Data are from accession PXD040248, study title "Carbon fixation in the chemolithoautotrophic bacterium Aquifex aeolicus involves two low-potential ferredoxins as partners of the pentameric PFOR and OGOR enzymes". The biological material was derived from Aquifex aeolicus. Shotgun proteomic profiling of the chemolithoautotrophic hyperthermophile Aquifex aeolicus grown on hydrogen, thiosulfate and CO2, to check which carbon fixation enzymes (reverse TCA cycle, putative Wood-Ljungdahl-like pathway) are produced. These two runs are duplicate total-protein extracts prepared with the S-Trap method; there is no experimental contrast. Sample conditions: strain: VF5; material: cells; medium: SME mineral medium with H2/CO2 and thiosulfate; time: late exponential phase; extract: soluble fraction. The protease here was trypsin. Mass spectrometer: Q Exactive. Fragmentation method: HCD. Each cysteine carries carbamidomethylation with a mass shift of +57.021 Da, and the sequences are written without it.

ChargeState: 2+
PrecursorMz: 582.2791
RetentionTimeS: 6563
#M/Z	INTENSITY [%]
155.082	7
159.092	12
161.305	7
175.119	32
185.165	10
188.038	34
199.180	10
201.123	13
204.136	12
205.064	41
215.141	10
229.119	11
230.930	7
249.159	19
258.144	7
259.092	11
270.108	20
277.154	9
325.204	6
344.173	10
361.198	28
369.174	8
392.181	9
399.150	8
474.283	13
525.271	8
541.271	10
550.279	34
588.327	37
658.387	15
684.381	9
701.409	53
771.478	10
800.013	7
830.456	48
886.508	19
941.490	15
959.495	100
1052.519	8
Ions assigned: {"immonium W": 159.092, "y1": 175.119, "b2": 205.064, "EE internal": 259.092, "b3-CH4SO": 270.108, "y2-NH3": 344.173, "y2": 361.198, "b4-CH4SO": 399.150, "y3": 474.283, "p-CH4SO++": 550.279, "y4": 588.327, "y5-NH3": 684.381, "y5": 701.409, "y6": 830.456, "y7-H2O": 941.490, "y7": 959.495}
Putative IDs: {"GM[Oxidation]EELNLWR": "near certain, 99%"}
Molecular formula: C50H78N14O16S; Mass error: -0.4 ppm; Share of listed intensity explained: 65%; Cleavages seen: 7 of 8; Order not shown by the fragments: G1-M2